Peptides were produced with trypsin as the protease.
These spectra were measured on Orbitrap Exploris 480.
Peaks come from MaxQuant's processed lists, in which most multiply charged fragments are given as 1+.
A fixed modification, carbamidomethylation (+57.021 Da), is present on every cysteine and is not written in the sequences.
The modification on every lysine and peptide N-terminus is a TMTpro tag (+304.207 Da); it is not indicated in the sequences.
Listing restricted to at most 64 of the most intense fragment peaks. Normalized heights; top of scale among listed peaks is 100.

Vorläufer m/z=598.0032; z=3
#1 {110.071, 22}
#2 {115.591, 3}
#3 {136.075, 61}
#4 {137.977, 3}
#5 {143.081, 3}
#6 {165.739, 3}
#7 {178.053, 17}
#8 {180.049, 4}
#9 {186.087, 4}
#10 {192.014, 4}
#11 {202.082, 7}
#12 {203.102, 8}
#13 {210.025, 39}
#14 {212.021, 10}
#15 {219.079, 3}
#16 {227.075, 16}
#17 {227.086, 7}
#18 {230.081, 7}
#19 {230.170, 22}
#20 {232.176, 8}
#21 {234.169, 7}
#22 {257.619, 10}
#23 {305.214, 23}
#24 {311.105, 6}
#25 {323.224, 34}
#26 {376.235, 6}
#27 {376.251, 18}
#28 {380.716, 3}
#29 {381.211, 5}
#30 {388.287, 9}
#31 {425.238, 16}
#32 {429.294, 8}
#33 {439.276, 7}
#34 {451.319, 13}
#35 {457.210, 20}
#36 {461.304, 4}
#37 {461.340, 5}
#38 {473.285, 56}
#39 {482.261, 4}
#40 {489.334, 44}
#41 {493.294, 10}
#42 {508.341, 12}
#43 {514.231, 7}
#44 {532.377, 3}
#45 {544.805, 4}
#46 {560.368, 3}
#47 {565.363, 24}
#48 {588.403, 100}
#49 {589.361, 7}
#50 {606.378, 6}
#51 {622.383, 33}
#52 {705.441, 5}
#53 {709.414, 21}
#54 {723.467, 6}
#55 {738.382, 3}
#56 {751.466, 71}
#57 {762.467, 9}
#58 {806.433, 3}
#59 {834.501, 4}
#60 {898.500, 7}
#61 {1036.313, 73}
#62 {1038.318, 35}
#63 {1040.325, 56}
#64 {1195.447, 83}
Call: AIVYM[Oxidation]ANSGGGK
Confidence: almost certain, 99%
Share of listed intensity explained: 40%
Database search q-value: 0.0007
What each peak is: 588.403 [b3]; 751.466 [b4]; 136.075 [imm(Y)]; 489.334 [b2]; 622.383 [y4]; 565.363 [y3]; 305.214 [intact tag]; 709.414 [y5]; 376.251 [b1]; 451.319 [y1]; 508.341 [y2]; 898.500 [b5]; 202.082 [internal SGG]; 723.467 [a4]; 461.340 [a2]; 834.501 [b5-CH4SO]; 806.433 [y6-NH3]